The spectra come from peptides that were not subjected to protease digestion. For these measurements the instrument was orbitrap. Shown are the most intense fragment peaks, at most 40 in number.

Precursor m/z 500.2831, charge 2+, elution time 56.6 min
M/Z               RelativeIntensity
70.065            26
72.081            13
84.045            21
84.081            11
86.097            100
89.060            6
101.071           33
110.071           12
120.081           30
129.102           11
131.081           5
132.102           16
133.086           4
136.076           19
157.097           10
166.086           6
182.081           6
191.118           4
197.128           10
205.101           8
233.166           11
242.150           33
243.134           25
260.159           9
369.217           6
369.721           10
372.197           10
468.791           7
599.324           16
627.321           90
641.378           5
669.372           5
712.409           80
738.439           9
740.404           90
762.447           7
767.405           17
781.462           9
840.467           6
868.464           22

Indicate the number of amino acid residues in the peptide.
Length: 9 residues.

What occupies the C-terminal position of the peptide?
Leucine or isoleucine, L/I.

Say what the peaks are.
  70.065 Imm-P
  84.045 Imm-Q-NH3
  86.097 Imm-L/I
  101.071 Imm-Q
  132.102 y1
  242.150 y2-H2O
  243.134 y2-NH3
  260.159 y2
  372.197 b3
  599.324 a6
  627.321 b6
  712.409 a7
  740.404 b7
  840.467 a8
  868.464 b8

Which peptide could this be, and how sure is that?
SQRPSAIQL - confident, 99%

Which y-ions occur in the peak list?
y1 and y2.